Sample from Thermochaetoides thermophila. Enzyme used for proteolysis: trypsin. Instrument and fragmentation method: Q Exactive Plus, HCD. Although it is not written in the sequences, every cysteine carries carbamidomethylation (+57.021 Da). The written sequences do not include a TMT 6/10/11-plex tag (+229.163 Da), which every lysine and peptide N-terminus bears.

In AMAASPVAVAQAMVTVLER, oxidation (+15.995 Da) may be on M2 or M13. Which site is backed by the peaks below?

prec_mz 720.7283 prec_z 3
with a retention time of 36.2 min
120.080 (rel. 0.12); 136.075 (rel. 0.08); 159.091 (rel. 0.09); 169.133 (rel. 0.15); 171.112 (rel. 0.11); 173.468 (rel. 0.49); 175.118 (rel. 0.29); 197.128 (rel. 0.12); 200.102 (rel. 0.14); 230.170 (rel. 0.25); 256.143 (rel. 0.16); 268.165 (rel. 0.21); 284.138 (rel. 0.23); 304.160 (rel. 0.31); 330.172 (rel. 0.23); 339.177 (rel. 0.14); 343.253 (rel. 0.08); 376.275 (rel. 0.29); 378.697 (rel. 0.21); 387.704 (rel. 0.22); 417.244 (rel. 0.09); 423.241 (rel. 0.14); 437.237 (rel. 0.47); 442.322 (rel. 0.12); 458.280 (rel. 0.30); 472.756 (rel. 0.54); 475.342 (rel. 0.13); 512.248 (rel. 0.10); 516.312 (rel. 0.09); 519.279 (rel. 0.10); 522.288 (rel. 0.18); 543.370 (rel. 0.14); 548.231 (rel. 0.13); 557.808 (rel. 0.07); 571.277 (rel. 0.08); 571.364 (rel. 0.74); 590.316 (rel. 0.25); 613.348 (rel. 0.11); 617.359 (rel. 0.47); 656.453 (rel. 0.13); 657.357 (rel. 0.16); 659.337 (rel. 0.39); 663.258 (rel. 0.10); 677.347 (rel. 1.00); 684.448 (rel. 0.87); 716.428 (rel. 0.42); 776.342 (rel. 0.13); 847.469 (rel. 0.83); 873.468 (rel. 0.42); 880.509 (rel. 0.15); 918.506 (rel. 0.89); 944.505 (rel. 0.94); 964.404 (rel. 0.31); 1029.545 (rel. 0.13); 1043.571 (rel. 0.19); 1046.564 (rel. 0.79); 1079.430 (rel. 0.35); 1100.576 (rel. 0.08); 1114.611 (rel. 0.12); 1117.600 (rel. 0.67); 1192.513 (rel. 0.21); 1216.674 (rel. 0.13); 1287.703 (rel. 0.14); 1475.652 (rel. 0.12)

The modified site is M2, giving AM[+15.9949]AASPVAVAQAMVTVLER. Looking at b(5) at 677.347, y(8) at 918.506 and b(8) at 944.505, the match is with M2, not with M13.

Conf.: very strong, 99%
Peak labels: [(175.118, "y(1)"), (304.160, "y(2)"), (417.244, "y(3)"), (516.312, "y(4)"), (617.359, "y(5)"), (716.428, "y(6)"), (847.469, "y(7)"), (918.506, "y(8)"), (1046.564, "y(9)"), (1117.600, "y(10)"), (1216.674, "y(11)"), (1287.703, "y(12)"), (519.279, "b(3)"), (590.316, "b(4)"), (677.347, "b(5)"), (873.468, "b(7)"), (944.505, "b(8)"), (1043.571, "b(9)"), (1114.611, "b(10)"), (1029.545, "y(9)-17"), (1100.576, "y(10)-17"), (613.348, "b(5)-64"), (659.337, "b(5)-18"), (880.509, "b(8)-64"), (169.133, "int PV-28"), (171.112, "int VA"), (197.128, "int PV"), (200.102, "int AQ"), (268.165, "int PVA"), (230.170, "whole tag")]